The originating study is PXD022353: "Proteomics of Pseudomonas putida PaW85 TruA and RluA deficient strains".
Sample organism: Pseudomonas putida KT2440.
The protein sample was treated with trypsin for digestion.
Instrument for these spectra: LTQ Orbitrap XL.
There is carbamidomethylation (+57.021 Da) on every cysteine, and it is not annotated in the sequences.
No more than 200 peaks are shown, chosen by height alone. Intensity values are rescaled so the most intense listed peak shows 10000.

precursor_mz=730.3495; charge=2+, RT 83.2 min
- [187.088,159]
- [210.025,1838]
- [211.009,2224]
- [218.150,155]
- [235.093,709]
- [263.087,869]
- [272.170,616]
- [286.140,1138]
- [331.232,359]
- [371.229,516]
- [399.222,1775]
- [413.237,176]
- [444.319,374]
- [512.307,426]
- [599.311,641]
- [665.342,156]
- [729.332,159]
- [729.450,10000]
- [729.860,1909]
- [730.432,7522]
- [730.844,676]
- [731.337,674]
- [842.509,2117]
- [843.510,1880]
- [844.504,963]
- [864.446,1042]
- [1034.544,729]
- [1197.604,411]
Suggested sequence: MMYGLAQQGHAPR
Reliability: probable
PTMs: none
Share of listed intensity explained: 13%
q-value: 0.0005
Organism: Pseudomonas putida
Interpreted peaks: 272.17 [y2] | 665.34 [y6] | 864.45 [y8] | 1034.54 [y10] | 1197.60 [y11] | 599.31 [y11²⁺] | 263.09 [b2] | 235.09 [a2]